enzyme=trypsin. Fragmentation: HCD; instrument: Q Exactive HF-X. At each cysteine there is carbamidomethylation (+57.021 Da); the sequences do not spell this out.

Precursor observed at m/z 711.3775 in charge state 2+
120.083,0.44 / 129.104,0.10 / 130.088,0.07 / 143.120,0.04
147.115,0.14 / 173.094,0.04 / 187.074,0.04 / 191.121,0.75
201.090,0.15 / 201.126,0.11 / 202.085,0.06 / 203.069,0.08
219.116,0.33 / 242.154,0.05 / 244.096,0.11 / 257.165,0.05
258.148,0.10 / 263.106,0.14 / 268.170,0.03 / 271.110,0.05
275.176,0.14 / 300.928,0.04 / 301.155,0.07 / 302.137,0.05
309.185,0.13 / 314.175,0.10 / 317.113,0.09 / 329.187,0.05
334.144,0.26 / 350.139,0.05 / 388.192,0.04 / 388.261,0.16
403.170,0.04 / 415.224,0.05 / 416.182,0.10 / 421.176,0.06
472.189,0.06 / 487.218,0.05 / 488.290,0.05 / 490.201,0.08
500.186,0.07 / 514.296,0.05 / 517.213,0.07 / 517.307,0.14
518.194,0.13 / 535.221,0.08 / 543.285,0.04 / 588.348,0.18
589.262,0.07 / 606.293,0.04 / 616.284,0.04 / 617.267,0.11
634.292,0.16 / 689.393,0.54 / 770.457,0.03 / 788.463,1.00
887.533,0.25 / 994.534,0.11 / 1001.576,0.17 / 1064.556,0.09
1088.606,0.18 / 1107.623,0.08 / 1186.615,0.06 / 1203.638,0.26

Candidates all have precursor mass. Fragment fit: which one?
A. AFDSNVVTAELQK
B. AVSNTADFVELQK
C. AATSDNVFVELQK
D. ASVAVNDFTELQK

Choice A, AFDSNVVTAELQK. Totals of matched b and y ions: 15 for A, 5 for B, 4 for C and 6 for D.

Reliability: 99%
Fragment assignments:
788.463	y7
191.121	a2
689.393	y6
120.083	immonium F
219.116	b2
334.144	b3
1203.638	y11
887.533	y8
588.348	y5
1088.606	y10
1001.576	y9
388.261	y3
634.292	b6
201.090	internal-AE
147.115	y1
517.307	y4
275.176	y2
263.106	internal-FD
518.194	b5-NH3
201.126	internal-VT
617.267	b6-NH3
314.175	internal-AEL
416.182	internal-DSNV
129.104	y1-H2O
258.148	y2-NH3
317.113	internal-DSN
203.069	internal-DS
535.221	b5
130.088	y1-NH3
517.213	b5-H2O
301.155	internal-SNV
421.176	b4
1186.615	y11-NH3
202.085	internal-SN
257.165	y2-H2O
242.154	internal-LQ
415.224	internal-TAEL
350.139	internal-FDS
302.137	internal-TAE
173.094	internal-TA
616.284	b6-H2O
606.293	a6
403.170	b4-H2O
770.457	y7-H2O